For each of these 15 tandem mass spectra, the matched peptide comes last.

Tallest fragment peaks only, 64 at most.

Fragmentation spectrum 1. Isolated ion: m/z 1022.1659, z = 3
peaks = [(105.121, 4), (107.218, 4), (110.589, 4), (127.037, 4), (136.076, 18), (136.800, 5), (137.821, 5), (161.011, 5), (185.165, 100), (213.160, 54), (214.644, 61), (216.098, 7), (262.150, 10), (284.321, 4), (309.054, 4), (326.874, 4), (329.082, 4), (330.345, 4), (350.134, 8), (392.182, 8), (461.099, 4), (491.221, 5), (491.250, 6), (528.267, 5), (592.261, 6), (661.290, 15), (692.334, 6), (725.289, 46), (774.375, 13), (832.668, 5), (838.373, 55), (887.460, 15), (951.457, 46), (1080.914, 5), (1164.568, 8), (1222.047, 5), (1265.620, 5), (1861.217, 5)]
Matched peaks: 262.150 [y2]; 491.221 [y4]; 725.289 [y6]; 838.373 [y7]; 951.457 [y8]; 1164.568 [y10]; 1265.620 [y11]; 213.160 [b2]; 491.250 [b4]; 661.290 [y6-CH4SO]; 774.375 [y7-CH4SO]; 887.460 [y8-CH4SO]; 185.165 [a2]; 216.098 [internal-SQ]; 350.134 [internal-YDA]; 392.182 [internal-LYD]; 136.076 [imm(Y)]
What it could be:
* VLYDAEISQIHQSVTDTNVILSM(+15.99)DNSR | good, 90%
Mods: oxidation on M23
Chemical formula: C129H210N36O48S

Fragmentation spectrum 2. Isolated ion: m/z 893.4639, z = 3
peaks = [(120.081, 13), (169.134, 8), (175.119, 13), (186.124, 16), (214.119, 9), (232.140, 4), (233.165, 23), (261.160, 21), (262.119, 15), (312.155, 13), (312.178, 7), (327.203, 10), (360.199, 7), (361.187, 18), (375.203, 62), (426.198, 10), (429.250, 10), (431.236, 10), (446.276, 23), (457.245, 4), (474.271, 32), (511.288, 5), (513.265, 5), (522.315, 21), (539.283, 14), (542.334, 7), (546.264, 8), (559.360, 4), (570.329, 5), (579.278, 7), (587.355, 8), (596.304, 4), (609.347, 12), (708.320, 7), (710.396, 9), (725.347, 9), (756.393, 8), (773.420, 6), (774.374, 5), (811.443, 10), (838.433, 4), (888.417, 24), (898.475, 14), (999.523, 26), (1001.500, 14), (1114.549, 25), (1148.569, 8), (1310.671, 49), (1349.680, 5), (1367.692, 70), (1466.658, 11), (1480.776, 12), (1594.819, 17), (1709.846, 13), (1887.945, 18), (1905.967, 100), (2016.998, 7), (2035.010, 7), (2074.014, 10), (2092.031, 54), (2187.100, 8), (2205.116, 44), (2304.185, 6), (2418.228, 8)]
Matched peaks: 175.119 [y1]; 312.178 [y2]; 522.315 [y4]; 609.347 [y5]; 710.396 [y6]; 811.443 [y7]; 898.475 [y8]; 999.523 [y9]; 1114.549 [y10]; 1310.671 [y12]; 1367.692 [y13]; 1480.776 [y14]; 1594.819 [y15]; 1709.846 [y16]; 1905.967 [y18]; 2035.010 [y19]; 2092.031 [y20]; 2205.116 [y21]; 2304.185 [y22]; 2418.228 [y23]; 261.160 [b2]; 375.203 [b3]; 474.271 [b4]; 587.355 [b5]; 773.420 [b7]; 1349.680 [y13-H2O]; 1887.945 [y18-H2O]; 2016.998 [y19-H2O]; 2074.014 [y20-H2O]; 2187.100 [y21-H2O]; 457.245 [b4-NH3]; 570.329 [b5-NH3]; 756.393 [b7-NH3]; 233.165 [a2]; 446.276 [a4]; 559.360 [a5]; 186.124 [internal-NV-CO]; 214.119 [internal-NV]; 262.119 [internal-FN]; 312.155 [internal-PVD]; 327.203 [internal-NVL]; 361.187 [internal-FNV]; 426.198 [internal-PVDN]; 539.283 [internal-PVDNL]; 596.304 [internal-PVDNLG]; 120.081 [imm(F)]
What it could be:
* IFNVLGEPVDNLGPVDTSTTSPIHR | firm, 99%
Mods: none
Chemical formula: C118H188N32O39

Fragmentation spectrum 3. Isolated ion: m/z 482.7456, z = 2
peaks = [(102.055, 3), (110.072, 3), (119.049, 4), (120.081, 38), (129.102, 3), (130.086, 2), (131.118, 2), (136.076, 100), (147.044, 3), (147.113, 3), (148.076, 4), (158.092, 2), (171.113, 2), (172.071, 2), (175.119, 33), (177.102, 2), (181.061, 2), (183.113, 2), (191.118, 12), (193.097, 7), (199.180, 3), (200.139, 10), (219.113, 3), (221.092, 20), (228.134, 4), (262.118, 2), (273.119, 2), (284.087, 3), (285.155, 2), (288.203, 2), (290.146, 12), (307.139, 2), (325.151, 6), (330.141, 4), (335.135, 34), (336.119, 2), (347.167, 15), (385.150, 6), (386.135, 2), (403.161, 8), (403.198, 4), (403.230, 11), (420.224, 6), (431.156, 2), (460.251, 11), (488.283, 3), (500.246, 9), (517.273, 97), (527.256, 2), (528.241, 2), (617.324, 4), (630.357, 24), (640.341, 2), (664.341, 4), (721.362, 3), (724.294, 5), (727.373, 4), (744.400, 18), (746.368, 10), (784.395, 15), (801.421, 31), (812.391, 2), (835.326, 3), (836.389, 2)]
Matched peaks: 175.119 [y1]; 290.146 [y2]; 347.167 [y3]; 460.251 [y4]; 517.273 [y5]; 630.357 [y6]; 744.400 [y7]; 801.421 [y8]; 221.092 [b2]; 335.135 [b3]; 158.092 [y1-NH3]; 273.119 [y2-NH3]; 330.141 [y3-NH3]; 500.246 [y5-NH3]; 727.373 [y7-NH3]; 784.395 [y8-NH3]; 193.097 [a2]; 307.139 [a3]; 171.113 [internal-LG]; 172.071 [internal-GN]; 200.139 [internal-NL-CO]; 228.134 [internal-NL]; 285.155 [internal-GNL]; 136.076 [imm(Y)]
What it could be:
* YGNLGLGDR | firm, 99%
Mods: none
Chemical formula: C41H65N13O14

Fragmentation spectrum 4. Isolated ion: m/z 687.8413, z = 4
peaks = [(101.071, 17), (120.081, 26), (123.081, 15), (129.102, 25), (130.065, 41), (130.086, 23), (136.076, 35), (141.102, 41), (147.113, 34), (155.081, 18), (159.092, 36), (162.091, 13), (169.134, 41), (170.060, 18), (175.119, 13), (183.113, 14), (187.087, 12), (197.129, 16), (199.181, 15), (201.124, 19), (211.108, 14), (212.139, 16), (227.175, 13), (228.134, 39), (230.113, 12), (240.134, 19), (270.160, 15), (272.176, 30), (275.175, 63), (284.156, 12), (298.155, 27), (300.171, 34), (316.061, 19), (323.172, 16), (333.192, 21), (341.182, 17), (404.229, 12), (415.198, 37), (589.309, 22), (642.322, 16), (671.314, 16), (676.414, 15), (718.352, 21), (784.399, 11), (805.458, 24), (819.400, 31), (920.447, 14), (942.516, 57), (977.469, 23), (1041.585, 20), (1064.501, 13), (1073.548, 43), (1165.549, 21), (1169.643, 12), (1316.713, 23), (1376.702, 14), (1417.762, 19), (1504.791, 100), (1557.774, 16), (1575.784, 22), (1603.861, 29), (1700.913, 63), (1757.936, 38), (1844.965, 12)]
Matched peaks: 147.113 [y1]; 676.414 [y5]; 805.458 [y6]; 942.516 [y7]; 1041.585 [y8]; 1169.643 [y9]; 1316.713 [y10]; 1417.762 [y11]; 1504.791 [y12]; 1603.861 [y13]; 1700.913 [y14]; 1757.936 [y15]; 1844.965 [y16]; 300.171 [b2]; 415.198 [b3]; 642.322 [b5]; 129.102 [y1-H2O]; 130.086 [y1-NH3]; 272.176 [a2]; 155.081 [internal-GP]; 169.134 [internal-PV-CO]; 197.129 [internal-PV]; 228.134 [internal-IN]; 341.182 [internal-SGPV]; 101.071 [imm(Q)]; 120.081 [imm(F)]; 136.076 [imm(Y)]; 159.092 [imm(W)]
What it could be:
* LWDINM(+15.99)DSGPVSTFQVHEYLRPK | firm, 99%
Mods: oxidation on M6
Chemical formula: C124H186N32O37S

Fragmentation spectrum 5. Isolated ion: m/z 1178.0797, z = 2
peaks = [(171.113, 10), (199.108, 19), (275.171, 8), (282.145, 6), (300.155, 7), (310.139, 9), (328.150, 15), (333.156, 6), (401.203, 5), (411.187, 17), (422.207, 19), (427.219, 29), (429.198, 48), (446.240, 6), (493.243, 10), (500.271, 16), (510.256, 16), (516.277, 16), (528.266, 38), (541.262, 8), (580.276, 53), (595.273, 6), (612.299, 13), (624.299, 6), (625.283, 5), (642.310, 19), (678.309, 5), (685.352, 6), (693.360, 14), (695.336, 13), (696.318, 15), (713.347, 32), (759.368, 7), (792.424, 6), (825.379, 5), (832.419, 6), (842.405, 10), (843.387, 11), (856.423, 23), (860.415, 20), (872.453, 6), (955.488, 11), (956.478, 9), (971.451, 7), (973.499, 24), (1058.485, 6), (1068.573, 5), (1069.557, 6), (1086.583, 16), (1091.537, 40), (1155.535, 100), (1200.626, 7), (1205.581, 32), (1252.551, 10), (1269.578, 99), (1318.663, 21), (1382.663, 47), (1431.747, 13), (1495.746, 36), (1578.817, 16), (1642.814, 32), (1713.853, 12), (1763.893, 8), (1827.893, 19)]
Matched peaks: 275.171 [y2]; 1642.814 [y14]; 1713.853 [y15]; 1827.893 [y16]; 199.108 [b2]; 300.155 [b3]; 429.198 [b4]; 528.266 [b5]; 642.310 [b6]; 713.347 [b7]; 282.145 [b3-H2O]; 411.187 [b4-H2O]; 510.256 [b5-H2O]; 624.299 [b6-H2O]; 625.283 [b6-NH3]; 695.336 [b7-H2O]; 696.318 [b7-NH3]; 171.113 [a2]; 401.203 [a4]; 500.271 [a5]; 685.352 [a7]; 310.139 [internal-PTE-H2O]; 328.150 [internal-PTE]; 427.219 [internal-PTEV]; 541.262 [internal-PTEVN]; 612.299 [internal-PTEVNA]
What it could be:
* TPTEVNAYLINPSDYISAMQK | good, 90%
Mods: none
Chemical formula: C104H163N25O35S

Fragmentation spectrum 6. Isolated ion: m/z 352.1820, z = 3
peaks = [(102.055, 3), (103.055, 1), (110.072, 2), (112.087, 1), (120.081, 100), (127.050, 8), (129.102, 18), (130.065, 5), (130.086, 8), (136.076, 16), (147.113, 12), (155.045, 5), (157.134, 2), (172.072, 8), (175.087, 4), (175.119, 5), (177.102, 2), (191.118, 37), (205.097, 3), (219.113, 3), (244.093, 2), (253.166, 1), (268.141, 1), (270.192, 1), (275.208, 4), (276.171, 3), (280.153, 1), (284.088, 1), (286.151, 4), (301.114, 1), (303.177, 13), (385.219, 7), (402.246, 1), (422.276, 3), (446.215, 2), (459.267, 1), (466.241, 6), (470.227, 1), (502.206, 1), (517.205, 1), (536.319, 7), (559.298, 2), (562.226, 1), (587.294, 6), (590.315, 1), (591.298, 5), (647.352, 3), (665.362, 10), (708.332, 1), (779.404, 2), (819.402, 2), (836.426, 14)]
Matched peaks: 147.113 [y1]; 275.208 [y2]; 422.276 [y3]; 536.319 [y4]; 665.362 [y5]; 779.404 [y6]; 836.426 [y7]; 219.113 [b2]; 129.102 [y1-H2O]; 130.086 [y1-NH3]; 647.352 [y5-H2O]; 819.402 [y7-NH3]; 191.118 [a2]; 172.072 [internal-GN]; 177.102 [internal-FG-CO]; 205.097 [internal-FG]; 244.093 [internal-NE]; 276.171 [internal-FK]; 301.114 [internal-GNE]; 102.055 [imm(E)]; 120.081 [imm(F)]
What it could be:
* AFGNENFKK | firm, 99%
Mods: none
Chemical formula: C48H71N13O14

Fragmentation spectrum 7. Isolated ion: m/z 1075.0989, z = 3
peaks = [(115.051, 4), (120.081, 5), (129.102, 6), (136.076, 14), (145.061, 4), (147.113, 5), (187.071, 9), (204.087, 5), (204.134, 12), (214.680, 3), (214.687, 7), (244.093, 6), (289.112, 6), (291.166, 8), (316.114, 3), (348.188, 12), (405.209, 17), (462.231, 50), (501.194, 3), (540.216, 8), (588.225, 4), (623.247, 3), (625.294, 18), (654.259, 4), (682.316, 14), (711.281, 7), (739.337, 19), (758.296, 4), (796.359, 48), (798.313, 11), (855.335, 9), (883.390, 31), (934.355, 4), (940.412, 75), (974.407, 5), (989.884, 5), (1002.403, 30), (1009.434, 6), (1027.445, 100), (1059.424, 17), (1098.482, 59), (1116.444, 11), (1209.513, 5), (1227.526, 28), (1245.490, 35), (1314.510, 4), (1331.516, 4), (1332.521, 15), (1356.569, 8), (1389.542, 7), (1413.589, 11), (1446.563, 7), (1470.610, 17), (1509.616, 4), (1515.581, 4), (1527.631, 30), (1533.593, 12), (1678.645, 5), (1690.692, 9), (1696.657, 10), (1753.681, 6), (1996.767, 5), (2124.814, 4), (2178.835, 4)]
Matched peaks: 147.113 [y1]; 204.134 [y2]; 291.166 [y3]; 348.188 [y4]; 405.209 [y5]; 462.231 [y6]; 625.294 [y7]; 682.316 [y8]; 739.337 [y9]; 796.359 [y10]; 883.390 [y11]; 940.412 [y12]; 1027.445 [y13]; 1098.482 [y14]; 1227.526 [y15]; 1356.569 [y16]; 1413.589 [y17]; 1470.610 [y18]; 1527.631 [y19]; 1690.692 [y20]; 115.051 [b2]; 540.216 [b7]; 654.259 [b9]; 711.281 [b10]; 798.313 [b11]; 855.335 [b12]; 1002.403 [b13]; 1059.424 [b14]; 1116.444 [b15]; 1245.490 [b16]; 623.247 [b16++]; 1332.521 [b17]; 1389.542 [b18]; 1446.563 [b19]; 1533.593 [b20]; 1696.657 [b21]; 1753.681 [b22]; 1996.767 [b25]; 129.102 [y1-H2O]; 1009.434 [y13-H2O]; 1209.513 [y15-H2O]; 1509.616 [y19-H2O]; 1314.510 [b17-H2O]; 1515.581 [b20-H2O]; 758.296 [b20-H2O++]; 1678.645 [b21-H2O]; 2178.835 [b27-H2O]; 974.407 [a13]; 145.061 [internal-GS]; 187.071 [internal-GE]; 244.093 [internal-GGE]; 289.112 [internal-SGGS]; 316.114 [internal-GEE]; 120.081 [imm(F)]; 136.076 [imm(Y)]
What it could be:
* GGSGGSHGGGSGFGGESGGSYGGGEEASGSGGGYGGGSGK | firm, 99%
Mods: none
Chemical formula: C127H183N43O57

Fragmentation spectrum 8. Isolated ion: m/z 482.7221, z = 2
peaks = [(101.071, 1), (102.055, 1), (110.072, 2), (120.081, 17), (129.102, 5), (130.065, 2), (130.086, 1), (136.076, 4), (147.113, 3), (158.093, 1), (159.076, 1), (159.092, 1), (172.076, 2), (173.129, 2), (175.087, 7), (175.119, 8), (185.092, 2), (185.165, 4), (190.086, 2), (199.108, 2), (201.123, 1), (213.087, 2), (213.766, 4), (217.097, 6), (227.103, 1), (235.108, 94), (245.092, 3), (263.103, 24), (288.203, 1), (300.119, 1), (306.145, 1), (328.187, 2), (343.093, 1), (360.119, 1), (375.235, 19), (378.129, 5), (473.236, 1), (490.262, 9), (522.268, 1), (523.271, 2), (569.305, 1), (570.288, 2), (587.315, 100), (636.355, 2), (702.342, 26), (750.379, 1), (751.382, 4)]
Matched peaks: 175.119 [y1]; 288.203 [y2]; 375.235 [y3]; 490.262 [y4]; 587.315 [y5]; 702.342 [y6]; 263.103 [b2]; 378.129 [b3]; 158.093 [y1-NH3]; 473.236 [y4-NH3]; 569.305 [y5-H2O]; 570.288 [y5-NH3]; 245.092 [b2-H2O]; 360.119 [b3-H2O]; 235.108 [a2]; 173.129 [internal-SL-CO]; 185.092 [internal-DP-CO]; 201.123 [internal-SL]; 213.087 [internal-DP]; 300.119 [internal-PDS]; 120.081 [imm(F)]
What it could be:
* DFDPDSLR | good, 95%
Mods: none
Chemical formula: C41H61N11O16

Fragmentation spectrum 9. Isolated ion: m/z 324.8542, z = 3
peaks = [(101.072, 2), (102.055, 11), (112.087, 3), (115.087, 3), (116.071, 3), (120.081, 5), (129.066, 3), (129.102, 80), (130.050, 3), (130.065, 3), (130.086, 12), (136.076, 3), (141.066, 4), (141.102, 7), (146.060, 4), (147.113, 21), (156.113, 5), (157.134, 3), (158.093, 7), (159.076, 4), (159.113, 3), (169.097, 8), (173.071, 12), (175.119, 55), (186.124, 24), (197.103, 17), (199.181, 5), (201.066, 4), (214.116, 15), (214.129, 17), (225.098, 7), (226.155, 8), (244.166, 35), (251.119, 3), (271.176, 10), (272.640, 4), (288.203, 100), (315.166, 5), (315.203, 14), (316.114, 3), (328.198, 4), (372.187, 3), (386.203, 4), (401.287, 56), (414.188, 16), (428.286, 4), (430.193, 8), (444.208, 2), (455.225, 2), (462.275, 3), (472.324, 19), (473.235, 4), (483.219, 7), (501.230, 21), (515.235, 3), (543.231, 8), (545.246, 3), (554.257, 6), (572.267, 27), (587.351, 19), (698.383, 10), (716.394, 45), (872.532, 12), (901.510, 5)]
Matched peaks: 175.119 [y1]; 288.203 [y2]; 401.287 [y3]; 472.324 [y4]; 587.351 [y5]; 716.394 [y6]; 901.510 [y8]; 129.066 [b2]; 386.203 [b4]; 501.230 [b5]; 251.119 [b5++]; 572.267 [b6]; 158.093 [y1-NH3]; 271.176 [y2-NH3]; 698.383 [y6-H2O]; 120.081 [b3-H2O++]; 483.219 [b5-H2O]; 554.257 [b6-H2O]; 101.072 [a2]; 473.235 [a5]; 186.124 [internal-GK]; 315.166 [internal-GKE]; 316.114 [internal-EDA]; 430.193 [internal-GKED]; 444.208 [internal-KEDA]; 102.055 [imm(E)]; 112.087 [imm(R-NH3)]
What it could be:
* AGKEDALIR | firm, 99%
Mods: none
Chemical formula: C41H73N13O14

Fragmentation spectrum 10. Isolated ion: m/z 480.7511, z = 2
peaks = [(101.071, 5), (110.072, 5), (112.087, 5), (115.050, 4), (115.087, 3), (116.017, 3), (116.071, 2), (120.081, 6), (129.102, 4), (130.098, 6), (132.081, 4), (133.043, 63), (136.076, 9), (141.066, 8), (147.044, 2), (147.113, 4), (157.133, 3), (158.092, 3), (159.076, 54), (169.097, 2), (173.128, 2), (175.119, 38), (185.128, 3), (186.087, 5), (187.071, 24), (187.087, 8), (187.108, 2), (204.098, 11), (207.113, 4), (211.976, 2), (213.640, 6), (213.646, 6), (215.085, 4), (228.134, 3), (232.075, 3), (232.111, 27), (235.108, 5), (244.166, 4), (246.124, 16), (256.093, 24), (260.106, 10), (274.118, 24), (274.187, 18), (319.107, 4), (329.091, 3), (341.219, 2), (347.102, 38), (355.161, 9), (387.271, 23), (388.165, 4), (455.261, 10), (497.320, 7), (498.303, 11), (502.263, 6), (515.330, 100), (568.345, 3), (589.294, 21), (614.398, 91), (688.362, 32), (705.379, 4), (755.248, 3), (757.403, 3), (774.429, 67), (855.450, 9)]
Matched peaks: 175.119 [y1]; 274.187 [y2]; 387.271 [y3]; 515.330 [y4]; 614.398 [y5]; 774.429 [y6]; 187.071 [b2]; 347.102 [b3]; 158.092 [y1-NH3]; 497.320 [y4-H2O]; 498.303 [y4-NH3]; 757.403 [y6-NH3]; 329.091 [b3-H2O]; 159.076 [a2]; 319.107 [a3]; 228.134 [internal-VQ]; 232.075 [internal-AC(+57.02)]; 232.111 [internal-C(+57.02)V-CO]; 260.106 [internal-C(+57.02)V]; 341.219 [internal-VQI]; 388.165 [internal-C(+57.02)VQ]; 101.071 [imm(Q)]; 112.087 [imm(R-NH3)]; 133.043 [imm(C(cam))]
What it could be:
* DAC(+57.02)VQIVR | firm, 98%
Mods: carbamidomethylation on C3
Chemical formula: C39H69N13O13S

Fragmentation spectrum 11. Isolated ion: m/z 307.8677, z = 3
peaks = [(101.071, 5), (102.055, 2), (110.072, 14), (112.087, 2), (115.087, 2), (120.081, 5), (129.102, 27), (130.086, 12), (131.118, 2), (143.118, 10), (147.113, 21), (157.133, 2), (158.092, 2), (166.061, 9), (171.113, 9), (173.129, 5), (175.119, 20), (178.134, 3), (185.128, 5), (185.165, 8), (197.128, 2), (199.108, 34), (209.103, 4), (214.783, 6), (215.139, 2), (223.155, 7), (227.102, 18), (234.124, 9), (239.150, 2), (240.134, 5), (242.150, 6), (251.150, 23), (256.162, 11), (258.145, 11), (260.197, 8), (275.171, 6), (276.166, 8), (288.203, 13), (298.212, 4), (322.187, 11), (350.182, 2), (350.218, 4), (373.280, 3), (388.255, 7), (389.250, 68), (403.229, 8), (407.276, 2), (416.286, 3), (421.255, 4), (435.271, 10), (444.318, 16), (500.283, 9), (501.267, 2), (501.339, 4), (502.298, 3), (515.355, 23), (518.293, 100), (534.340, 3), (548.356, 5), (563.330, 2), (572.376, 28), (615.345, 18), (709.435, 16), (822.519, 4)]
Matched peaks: 147.113 [y1]; 275.171 [y2]; 388.255 [y3]; 501.339 [y4]; 572.376 [y5]; 709.435 [y6]; 822.519 [y7]; 350.218 [b3]; 421.255 [b4]; 534.340 [b5]; 129.102 [y1-H2O]; 130.086 [y1-NH3]; 258.145 [y2-NH3]; 185.165 [a2]; 298.212 [internal-ALL]; 322.187 [internal-LHA]; 435.271 [internal-LHAL]; 101.071 [imm(Q)]; 110.072 [imm(H)]
What it could be:
* VLHALLQK | firm, 99%
Mods: none
Chemical formula: C43H76N12O10

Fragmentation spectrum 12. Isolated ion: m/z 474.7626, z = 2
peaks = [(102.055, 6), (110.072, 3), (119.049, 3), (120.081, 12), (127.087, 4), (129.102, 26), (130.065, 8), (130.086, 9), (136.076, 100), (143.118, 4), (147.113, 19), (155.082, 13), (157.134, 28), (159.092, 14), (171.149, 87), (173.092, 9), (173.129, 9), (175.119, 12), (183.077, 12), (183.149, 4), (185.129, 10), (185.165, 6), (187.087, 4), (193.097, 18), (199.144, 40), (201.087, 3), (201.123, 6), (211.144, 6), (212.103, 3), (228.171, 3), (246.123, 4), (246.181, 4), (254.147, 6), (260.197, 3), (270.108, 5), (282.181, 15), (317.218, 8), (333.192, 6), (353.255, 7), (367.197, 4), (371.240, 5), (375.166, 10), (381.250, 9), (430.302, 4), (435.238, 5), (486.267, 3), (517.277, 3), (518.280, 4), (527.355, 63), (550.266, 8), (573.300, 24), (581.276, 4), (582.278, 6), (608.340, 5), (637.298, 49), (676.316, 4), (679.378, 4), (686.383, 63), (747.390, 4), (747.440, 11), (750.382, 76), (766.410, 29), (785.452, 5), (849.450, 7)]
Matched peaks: 175.119 [y1]; 435.238 [y3]; 550.266 [y4]; 637.298 [y5]; 750.382 [y6]; 849.450 [y7]; 199.144 [b2]; 371.240 [y3-CH4SO]; 486.267 [y4-CH4SO]; 573.300 [y5-CH4SO]; 686.383 [y6-CH4SO]; 785.452 [y7-CH4SO]; 381.250 [b4-H2O]; 171.149 [a2]
What it could be:
* VVISDM(+15.99)LR | good, 95%
Mods: oxidation on M6
Chemical formula: C40H73N11O13S

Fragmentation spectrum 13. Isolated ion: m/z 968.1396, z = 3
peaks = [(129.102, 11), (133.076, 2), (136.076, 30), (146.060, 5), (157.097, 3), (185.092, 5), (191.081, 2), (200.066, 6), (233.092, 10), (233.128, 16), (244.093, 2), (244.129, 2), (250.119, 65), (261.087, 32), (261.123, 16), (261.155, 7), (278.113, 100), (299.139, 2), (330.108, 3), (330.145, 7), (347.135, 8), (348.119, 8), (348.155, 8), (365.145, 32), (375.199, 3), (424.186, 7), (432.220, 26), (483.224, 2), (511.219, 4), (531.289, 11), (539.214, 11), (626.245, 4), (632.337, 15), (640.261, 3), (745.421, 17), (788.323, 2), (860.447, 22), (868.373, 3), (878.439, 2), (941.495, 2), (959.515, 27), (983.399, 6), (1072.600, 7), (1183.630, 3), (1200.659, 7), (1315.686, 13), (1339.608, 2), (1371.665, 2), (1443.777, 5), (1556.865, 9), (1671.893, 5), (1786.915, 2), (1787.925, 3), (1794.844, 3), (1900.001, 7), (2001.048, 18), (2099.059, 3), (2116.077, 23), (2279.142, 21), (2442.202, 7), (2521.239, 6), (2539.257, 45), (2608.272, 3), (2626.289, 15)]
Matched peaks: 261.155 [y2]; 375.199 [y3]; 432.220 [y4]; 531.289 [y5]; 632.337 [y6]; 745.421 [y7]; 860.447 [y8]; 959.515 [y9]; 1072.600 [y10]; 1200.659 [y11]; 1315.686 [y12]; 1443.777 [y13]; 1556.865 [y14]; 1671.893 [y15]; 1786.915 [y16]; 1900.001 [y17]; 2001.048 [y18]; 278.113 [b2]; 365.145 [b3]; 788.323 [b6]; 129.102 [y1-H2O]; 244.129 [y2-NH3]; 1183.630 [y11-NH3]; 2521.239 [y22-NH3]; 2608.272 [y23-NH3]; 261.087 [b2-NH3]; 347.135 [b3-H2O]; 348.119 [b3-NH3]; 250.119 [a2]; 157.097 [internal-VG]; 185.092 [internal-SP]; 233.128 [internal-PY-CO]; 244.093 [internal-DQ]; 261.123 [internal-PY]; 330.145 [internal-YSP-H2O]; 348.155 [internal-YSP]; 424.186 [internal-PYY]; 511.219 [internal-YSPY]; 136.076 [imm(Y)]; 1787.925 [y16 M+1]
What it could be:
* NYSPYYNTIDDLKDQIVDLTVGNNK | firm, 99%
Mods: none
Chemical formula: C128H196N32O45

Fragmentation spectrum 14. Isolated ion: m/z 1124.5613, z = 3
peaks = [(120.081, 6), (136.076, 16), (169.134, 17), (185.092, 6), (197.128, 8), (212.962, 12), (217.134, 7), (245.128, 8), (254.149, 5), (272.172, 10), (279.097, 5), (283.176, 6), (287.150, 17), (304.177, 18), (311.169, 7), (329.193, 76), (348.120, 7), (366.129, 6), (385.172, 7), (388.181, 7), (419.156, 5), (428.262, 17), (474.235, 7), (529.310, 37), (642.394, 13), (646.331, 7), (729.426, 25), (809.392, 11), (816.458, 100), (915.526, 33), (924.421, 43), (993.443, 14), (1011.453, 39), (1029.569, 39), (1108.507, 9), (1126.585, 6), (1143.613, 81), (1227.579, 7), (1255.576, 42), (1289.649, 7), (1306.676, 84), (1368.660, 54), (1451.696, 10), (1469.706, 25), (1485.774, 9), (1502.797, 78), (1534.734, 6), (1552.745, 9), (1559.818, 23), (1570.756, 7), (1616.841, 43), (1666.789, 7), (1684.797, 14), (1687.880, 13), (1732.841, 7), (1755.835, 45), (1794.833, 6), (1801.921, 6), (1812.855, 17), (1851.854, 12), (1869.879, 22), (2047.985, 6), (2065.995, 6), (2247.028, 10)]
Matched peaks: 272.172 [y2]; 329.193 [y3]; 428.262 [y4]; 529.310 [y5]; 642.394 [y6]; 729.426 [y7]; 816.458 [y8]; 915.526 [y9]; 1029.569 [y10]; 1143.613 [y11]; 1306.676 [y12]; 1502.797 [y14]; 1559.818 [y15]; 1616.841 [y16]; 1687.880 [y17]; 1801.921 [y18]; 304.177 [b2]; 646.331 [b6]; 809.392 [b7]; 924.421 [b8]; 1011.453 [b9]; 1108.507 [b10]; 1255.576 [b11]; 1368.660 [b12]; 1469.706 [b13]; 1570.756 [b14]; 1684.797 [b15]; 1755.835 [b16]; 1812.855 [b17]; 1869.879 [b18]; 2065.995 [b20]; 1126.585 [y11-NH3]; 1289.649 [y12-NH3]; 1485.774 [y14-NH3]; 287.150 [b2-NH3]; 993.443 [b9-H2O]; 1451.696 [b13-H2O]; 1552.745 [b14-H2O]; 1666.789 [b15-H2O]; 1794.833 [b17-H2O]; 1851.854 [b18-H2O]; 2047.985 [b20-H2O]; 1227.579 [a11]; 169.134 [internal-PV-CO]; 185.092 [internal-PS]; 197.128 [internal-PV]; 217.134 [internal-PF-CO]; 245.128 [internal-PF]; 254.149 [internal-GPV]; 279.097 [internal-YD]; 311.169 [internal-GGPV]; 348.120 [internal-YDS-H2O]; 366.129 [internal-YDS]; 388.181 [internal-TTNA]; 474.235 [internal-PVYN]; 120.081 [imm(F)]; 136.076 [imm(Y)]
What it could be:
* FRPSSAYDSPFLTTNAGGPVYNNVSSLTVGPR | firm, 99%
Mods: none
Chemical formula: C150H227N41O48

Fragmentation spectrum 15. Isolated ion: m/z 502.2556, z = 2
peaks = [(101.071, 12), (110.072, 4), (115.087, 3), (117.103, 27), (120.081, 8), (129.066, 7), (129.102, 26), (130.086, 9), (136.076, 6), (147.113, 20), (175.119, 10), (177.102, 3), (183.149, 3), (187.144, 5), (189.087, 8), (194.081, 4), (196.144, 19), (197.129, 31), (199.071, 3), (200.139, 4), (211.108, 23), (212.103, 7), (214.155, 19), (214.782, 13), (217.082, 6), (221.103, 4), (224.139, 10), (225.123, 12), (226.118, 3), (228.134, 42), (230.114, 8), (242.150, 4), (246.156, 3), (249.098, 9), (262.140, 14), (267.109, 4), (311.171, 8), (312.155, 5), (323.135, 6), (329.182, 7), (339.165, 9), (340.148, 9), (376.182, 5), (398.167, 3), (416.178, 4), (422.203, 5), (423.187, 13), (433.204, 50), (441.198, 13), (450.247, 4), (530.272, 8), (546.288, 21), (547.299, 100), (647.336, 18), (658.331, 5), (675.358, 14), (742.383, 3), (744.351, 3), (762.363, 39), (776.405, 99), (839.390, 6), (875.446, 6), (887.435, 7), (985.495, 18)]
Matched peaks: 147.113 [y1]; 262.140 [y2]; 376.182 [y3]; 433.204 [y4]; 546.288 [y5]; 647.336 [y6]; 762.363 [y7]; 875.446 [y8]; 242.150 [b2]; 129.102 [y1-H2O]; 130.086 [y1-NH3]; 416.178 [y4-NH3]; 744.351 [y7-H2O]; 224.139 [b2-H2O]; 225.123 [b2-NH3]; 339.165 [b3-H2O]; 340.148 [b3-NH3]; 441.198 [b4-NH3]; 839.390 [b8-H2O]; 101.071 [a1]; 214.155 [a2]; 329.182 [a3]
What it could be:
* QLDTLGNDK | firm, 99%
Mods: none
Chemical formula: C41H70N12O17

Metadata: The sample is from Nicotiana benthamiana. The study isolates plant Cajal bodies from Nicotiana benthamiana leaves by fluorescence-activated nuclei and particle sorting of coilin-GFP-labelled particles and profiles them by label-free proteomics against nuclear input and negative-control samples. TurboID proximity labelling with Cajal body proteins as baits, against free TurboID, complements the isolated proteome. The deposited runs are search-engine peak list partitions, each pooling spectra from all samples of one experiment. Proteolytic enzyme: trypsin. Where isotope peaks gave a fragment's charge, it was converted to its singly charged m/z.